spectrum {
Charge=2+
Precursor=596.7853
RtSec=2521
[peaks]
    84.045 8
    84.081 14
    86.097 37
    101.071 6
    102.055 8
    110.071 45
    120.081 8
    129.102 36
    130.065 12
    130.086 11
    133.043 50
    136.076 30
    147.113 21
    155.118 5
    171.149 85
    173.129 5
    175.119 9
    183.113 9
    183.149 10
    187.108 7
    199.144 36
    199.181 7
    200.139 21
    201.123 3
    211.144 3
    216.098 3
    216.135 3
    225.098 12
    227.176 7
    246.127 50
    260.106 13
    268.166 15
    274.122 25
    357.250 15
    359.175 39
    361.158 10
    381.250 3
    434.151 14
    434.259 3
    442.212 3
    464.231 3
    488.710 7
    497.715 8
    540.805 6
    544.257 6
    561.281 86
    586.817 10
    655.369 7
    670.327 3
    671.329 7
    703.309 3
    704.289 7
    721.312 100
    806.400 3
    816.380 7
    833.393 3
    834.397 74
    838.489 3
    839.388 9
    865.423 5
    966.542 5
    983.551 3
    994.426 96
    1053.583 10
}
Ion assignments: 86.10 -> immonium L/I, 133.04 -> immonium C(cam), 171.15 -> a2, 175.12 -> y1, 199.14 -> b2, 246.13 -> internal C[Carbamidomethyl]I-CO, 260.11 -> internal VC[Carbamidomethyl], 274.12 -> internal C[Carbamidomethyl]I, 359.18 -> b3, 361.16 -> y6++, 434.15 -> internal C[Carbamidomethyl]IC[Carbamidomethyl], 464.23 -> y4, 488.71 -> y8-H2O++, 497.72 -> y8++, 544.26 -> y5-NH3, 561.28 -> y5, 704.29 -> y6-NH3, 721.31 -> y6, 816.38 -> y7-H2O, 834.40 -> y7, 994.43 -> y8
Proposed peptide: VVC[Carbamidomethyl]IC[Carbamidomethyl]PGMTR (0.99)
PTMs: carbamidomethylation on C3 and carbamidomethylation on C5
Elemental formula: C48H85N15O14S3
Calculated mass: 1191.5563 Da
Cleavages seen: 6 of 9
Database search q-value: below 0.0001
Protein: Uncharacterized protein (A0A7M7H3I1)
Protein's organism: Nasonia vitripennis

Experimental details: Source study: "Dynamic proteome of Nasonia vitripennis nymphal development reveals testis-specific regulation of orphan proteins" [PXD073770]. Sample organism: Nasonia vitripennis. Enzymatic digestion was performed using trypsin. Analysis was carried out on Q Exactive HF.